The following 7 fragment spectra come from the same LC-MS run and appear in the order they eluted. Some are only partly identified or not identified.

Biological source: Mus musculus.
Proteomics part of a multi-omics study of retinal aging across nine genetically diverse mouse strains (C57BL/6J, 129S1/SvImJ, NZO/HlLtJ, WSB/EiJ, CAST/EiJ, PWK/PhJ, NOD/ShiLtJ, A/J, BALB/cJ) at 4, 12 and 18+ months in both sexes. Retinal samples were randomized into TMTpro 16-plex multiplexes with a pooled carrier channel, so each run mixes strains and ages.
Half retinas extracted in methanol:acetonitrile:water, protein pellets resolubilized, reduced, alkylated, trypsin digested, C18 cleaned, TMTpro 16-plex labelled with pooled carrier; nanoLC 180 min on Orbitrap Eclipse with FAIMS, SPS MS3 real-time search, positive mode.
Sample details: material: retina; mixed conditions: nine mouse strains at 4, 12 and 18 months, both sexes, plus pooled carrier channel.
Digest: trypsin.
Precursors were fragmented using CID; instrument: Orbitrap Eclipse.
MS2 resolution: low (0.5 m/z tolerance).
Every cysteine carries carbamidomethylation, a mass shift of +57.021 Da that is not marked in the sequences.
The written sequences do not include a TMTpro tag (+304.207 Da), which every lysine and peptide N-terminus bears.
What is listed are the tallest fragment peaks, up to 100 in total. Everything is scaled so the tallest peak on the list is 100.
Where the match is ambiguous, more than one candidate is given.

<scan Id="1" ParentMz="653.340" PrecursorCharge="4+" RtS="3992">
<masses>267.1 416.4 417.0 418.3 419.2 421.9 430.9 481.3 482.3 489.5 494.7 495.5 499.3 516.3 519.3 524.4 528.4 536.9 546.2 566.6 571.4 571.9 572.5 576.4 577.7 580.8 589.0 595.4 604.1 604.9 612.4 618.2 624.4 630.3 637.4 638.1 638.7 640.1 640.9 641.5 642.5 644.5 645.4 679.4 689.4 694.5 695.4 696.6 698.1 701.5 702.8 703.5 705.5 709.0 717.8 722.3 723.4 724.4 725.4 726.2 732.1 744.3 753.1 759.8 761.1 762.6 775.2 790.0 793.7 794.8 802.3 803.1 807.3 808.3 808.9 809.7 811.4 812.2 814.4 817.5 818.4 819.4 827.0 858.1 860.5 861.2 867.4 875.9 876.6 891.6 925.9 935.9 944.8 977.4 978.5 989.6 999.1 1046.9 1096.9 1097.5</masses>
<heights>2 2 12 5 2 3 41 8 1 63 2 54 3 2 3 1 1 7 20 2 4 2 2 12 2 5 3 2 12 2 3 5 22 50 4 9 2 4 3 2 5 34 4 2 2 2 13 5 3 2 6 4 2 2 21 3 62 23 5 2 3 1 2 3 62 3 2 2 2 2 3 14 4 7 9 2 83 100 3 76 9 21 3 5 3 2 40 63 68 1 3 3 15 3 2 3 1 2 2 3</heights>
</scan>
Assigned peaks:
418.3: b1
499.3: y4-H2O
546.2: y8 2+
576.4: a2
604.1: b2
604.9: b2 isotope
612.4: y5-H2O
624.4: y9 2+
630.3: y5
812.2: b18 3+
819.4: b5
Candidates, best first: {"LWTGGLDNTVRCWDLREGR at M+2": "20%", "VDGIWNVEVGENFAGEATLQR at M+2": "20%", "none of these": "60%"}
More than one sequence is compatible with the scan.

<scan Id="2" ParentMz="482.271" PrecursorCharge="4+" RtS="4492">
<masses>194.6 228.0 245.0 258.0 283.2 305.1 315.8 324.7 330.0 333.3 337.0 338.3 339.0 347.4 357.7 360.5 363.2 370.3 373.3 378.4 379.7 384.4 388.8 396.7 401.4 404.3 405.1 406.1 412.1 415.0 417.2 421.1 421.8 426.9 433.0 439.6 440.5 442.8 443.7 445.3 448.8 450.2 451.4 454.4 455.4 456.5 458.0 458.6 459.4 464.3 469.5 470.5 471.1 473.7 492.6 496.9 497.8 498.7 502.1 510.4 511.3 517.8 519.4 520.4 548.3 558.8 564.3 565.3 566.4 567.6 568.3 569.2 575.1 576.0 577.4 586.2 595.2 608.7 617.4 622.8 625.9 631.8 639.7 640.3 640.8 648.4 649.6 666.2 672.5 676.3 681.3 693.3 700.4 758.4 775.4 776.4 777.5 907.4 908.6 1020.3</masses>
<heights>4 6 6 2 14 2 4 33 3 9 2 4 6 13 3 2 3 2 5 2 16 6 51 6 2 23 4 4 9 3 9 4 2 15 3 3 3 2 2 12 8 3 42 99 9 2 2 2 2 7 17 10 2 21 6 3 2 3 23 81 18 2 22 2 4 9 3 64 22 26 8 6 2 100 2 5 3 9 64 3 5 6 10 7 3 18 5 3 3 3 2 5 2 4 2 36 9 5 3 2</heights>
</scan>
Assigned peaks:
283.2: y2 2+
324.7: b3 2+
347.4: y3 2+
388.8: b4 2+
404.3: b1
445.3: b5-H2O 2+ or y5-NH3 2+
451.4: y1
454.4: b5 2+
510.4: y6 2+
519.4: b2
520.4: b2 isotope
548.3: y2-NH3
558.8: b7-H2O 2+
565.3: y2
566.4: y2 isotope
576.0: y7 2+
617.4: b8 2+
639.7: y8 2+
648.4: b3
649.6: b3 isotope
758.4: b4-H2O
775.4: y4-NH3
776.4: b4
777.5: b4 isotope
907.4: b5
908.6: b5 isotope
Candidates, best first: {"VDEQMLNVQNK": "99%"}
Molecular formula: C70[13C]14H142N18[15N]4O26S
Order not fixed by the main ion series: L6-V8

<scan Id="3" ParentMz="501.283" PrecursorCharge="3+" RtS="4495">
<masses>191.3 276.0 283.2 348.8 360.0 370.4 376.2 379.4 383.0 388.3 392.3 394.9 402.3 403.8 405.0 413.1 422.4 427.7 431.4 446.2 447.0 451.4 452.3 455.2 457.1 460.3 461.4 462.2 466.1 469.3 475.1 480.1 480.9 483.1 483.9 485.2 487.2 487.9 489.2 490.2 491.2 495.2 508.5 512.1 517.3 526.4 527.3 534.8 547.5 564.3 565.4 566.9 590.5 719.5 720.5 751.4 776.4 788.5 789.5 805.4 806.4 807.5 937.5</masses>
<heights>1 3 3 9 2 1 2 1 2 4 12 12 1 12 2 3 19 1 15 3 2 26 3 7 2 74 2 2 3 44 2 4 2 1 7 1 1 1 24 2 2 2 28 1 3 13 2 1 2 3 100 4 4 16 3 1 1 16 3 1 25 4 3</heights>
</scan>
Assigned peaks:
348.8: y4 2+
392.3: y5 2+
394.9: b4-H2O 2+
403.8: b4 2+
451.4: y1
452.3: y1 isotope
460.3: b5-H2O 2+
469.3: b5 2+
508.5: y2
517.3: b7-H2O 2+
526.4: b7 2+
565.4: y3
590.5: b2
719.5: b3
720.5: b3 isotope
788.5: b4-H2O
789.5: b4-H2O isotope
806.4: b4
807.5: b4 isotope
937.5: b5
Candidates, best first: {"WVESMGGK": "99%"}
Molecular formula: C55[13C]14H110N12[15N]4O18S
Order not fixed by the main ion series: W1-V2

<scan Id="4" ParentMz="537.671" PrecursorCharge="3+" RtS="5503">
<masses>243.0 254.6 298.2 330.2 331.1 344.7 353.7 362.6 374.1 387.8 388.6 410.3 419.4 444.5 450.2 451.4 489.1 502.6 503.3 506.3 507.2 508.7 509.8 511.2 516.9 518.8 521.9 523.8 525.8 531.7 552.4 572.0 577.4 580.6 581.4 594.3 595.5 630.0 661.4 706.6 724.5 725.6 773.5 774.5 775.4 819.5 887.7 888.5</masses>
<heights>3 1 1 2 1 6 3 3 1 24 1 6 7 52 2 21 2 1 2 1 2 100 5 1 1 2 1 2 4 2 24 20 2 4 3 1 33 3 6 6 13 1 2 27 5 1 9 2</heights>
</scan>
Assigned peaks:
387.8: b5 2+
410.3: y5-H2O 2+
419.4: y5 2+
444.5: b6 2+
451.4: y1
508.7: y2 or b7 2+
552.4: b8 2+
572.0: b9-H2O 2+
577.4: y3-H2O
595.5: y3
661.4: b4
706.6: y4-H2O
724.5: y4
725.6: y4 isotope
774.5: b5
775.4: b5 isotope
887.7: b6
888.5: b6 isotope
Candidates, best first: {"VVSAIIESGK": "99%"}
Molecular formula: C60[13C]14H129N13[15N]4O21
Order not fixed by the main ion series: V1-A4

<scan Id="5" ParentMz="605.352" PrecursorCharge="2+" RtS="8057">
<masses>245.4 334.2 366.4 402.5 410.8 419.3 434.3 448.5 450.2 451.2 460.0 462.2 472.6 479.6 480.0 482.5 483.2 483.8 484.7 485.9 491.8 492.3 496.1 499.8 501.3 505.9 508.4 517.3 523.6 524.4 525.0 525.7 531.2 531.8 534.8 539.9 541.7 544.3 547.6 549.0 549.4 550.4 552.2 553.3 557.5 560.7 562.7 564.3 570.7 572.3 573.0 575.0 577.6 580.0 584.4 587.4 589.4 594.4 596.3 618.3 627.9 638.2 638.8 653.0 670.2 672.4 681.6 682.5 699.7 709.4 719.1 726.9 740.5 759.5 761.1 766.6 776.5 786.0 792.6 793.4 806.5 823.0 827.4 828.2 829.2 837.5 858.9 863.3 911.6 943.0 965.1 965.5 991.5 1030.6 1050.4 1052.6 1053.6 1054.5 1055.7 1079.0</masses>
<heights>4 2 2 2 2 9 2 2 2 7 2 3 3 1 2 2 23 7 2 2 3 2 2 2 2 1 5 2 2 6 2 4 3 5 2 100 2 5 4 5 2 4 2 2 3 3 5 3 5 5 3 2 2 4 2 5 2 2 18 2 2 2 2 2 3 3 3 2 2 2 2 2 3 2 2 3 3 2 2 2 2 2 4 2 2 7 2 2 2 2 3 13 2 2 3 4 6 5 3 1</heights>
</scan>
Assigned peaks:
245.4: y2
572.3: y6
596.3: precursor-H2O 2+
681.6: a3
709.4: b3
766.6: b4
837.5: b5
965.5: b6
Candidates, best first: {"WFAGAQLI": "85%", "none of these": "15%"}
Molecular formula: C53[13C]7H89N11[15N]2O13
Order not fixed by the main ion series: W1-F2

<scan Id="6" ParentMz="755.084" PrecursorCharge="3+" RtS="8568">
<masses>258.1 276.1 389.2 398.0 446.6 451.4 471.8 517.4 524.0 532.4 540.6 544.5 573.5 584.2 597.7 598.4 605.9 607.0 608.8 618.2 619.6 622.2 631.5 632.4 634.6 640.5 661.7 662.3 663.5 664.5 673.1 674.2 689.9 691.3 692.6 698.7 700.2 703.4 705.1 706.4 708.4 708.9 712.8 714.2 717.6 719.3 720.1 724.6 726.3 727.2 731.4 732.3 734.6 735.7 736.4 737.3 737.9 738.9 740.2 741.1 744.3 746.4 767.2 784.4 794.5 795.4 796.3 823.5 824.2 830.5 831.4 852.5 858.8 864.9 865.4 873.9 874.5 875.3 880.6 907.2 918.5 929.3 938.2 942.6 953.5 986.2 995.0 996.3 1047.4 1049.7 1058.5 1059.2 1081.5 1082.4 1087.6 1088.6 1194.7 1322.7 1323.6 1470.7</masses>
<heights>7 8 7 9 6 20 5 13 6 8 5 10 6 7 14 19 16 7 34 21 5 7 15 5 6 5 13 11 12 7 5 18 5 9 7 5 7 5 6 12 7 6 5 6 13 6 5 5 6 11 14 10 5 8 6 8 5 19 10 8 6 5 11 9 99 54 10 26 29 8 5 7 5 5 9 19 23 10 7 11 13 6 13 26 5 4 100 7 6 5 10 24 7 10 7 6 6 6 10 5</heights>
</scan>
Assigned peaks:
258.1: y2-H2O
276.1: y2
389.2: y3
398.0: b4 2+
517.4: y4
532.4: b2
544.5: b7 2+
608.8: b9 2+
618.2: y5
631.5: b3
632.4: b3 isotope
674.2: b10 2+
708.4: b11-H2O 2+
717.6: b11 2+
731.4: y6
767.2: b12 2+
794.5: b4
795.4: b4 isotope
823.5: b13 2+
830.5: y7
831.4: y7 isotope
873.9: b14 2+
938.2: b15 2+
995.0: b16 2+
1058.5: b17 2+
1087.6: b7
1088.6: b7 isotope
Candidates, best first: {"VQVYPPVGAMSVLTQLQE": "99%"}
Molecular formula: C96[13C]7H168N22[15N]2O30S
Order not fixed by the main ion series: V1-Q2, P5-V7, G8-A9

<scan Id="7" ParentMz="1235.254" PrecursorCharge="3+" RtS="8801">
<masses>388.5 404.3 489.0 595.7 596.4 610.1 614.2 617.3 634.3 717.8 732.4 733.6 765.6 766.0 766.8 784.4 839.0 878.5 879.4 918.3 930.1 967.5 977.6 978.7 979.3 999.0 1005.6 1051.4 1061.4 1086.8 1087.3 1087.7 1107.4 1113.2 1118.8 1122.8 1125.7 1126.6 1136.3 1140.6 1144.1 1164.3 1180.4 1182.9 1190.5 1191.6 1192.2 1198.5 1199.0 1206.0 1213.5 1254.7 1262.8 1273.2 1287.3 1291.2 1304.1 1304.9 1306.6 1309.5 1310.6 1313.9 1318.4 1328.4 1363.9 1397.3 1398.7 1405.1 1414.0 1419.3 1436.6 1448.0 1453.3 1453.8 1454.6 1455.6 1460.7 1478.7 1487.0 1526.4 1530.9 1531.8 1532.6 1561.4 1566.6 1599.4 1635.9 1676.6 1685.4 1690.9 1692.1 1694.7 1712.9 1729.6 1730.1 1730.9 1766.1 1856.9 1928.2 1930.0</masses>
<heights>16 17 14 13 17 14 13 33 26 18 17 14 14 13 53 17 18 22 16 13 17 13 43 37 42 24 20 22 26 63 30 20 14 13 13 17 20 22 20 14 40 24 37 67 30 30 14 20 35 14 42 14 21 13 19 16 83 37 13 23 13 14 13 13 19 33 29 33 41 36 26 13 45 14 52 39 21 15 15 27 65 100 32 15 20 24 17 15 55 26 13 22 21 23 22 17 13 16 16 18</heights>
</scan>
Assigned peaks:
404.3: b1
617.3: y7
634.3: b3
732.4: y8
878.5: b5
879.4: y9
977.6: b6
1051.4: y11
1086.8: y21 2+
1125.7: b17 2+
1180.4: y12
1190.5: b8
1306.6: y25 2+
1309.5: y13
1310.6: y13 isotope
1363.9: y26 2+
1436.6: y15-NH3
1460.7: y28-H2O 2+
1530.9: b11
1566.6: y16
1690.9: b12
1692.1: b12 isotope
1729.6: b30 2+
Candidates, best first: {"VTEMLVNVLNICSDDELGSEEDGFDGATAAAR at M+1": "75%", "VTEMLVN(deam)VLNICSDDELGSEEDGFDGATAAAR": "5%", "none of these": "20%"}
The 1 Da shift has two readings: isotope or deamidation.